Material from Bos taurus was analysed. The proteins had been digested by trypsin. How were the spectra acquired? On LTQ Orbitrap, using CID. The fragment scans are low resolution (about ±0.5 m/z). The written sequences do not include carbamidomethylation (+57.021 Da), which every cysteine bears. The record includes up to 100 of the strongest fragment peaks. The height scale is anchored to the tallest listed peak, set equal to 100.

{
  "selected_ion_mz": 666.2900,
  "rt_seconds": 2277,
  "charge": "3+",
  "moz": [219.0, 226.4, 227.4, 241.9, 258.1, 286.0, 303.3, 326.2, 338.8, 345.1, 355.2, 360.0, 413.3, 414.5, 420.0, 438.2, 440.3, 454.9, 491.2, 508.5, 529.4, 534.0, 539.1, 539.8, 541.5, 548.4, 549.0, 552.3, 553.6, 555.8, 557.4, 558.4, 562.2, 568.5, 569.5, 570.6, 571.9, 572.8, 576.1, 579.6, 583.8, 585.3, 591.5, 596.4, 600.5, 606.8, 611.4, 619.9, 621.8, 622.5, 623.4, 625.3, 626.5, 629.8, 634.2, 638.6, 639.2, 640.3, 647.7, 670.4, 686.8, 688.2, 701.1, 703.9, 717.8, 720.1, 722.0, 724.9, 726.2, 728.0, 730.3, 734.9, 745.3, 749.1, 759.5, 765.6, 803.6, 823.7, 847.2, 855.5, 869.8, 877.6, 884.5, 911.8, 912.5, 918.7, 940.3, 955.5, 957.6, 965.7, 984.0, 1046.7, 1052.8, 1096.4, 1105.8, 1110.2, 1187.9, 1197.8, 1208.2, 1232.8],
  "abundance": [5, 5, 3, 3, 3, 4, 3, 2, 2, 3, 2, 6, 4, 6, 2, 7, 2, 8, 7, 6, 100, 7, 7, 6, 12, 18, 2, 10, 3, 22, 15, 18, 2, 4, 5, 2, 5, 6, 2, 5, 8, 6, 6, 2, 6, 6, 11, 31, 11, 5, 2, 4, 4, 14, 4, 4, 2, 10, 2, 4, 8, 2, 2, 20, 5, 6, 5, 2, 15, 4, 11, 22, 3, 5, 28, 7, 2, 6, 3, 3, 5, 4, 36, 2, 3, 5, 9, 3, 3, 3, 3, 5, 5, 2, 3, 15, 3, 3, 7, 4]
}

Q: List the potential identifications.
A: AGDSHASEEPEQTEPEQR (high)

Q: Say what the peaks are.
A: 529.4 (y4); 884.5 (b9); 619.9 (b12^2); 759.5 (y6); 555.8 (b11^2); 734.9 (b14^2); 548.4 (y9-H2O^2); 726.2 (b14-H2O^2); 557.4 (y9^2); 621.8 (y10^2); 640.3 (y5-H2O)

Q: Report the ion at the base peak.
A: The identity of the m/z 529.4 peak is y4: the last 4 residues (PEQR), charge 1+.

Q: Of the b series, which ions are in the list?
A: b9, b11, b12 and b14.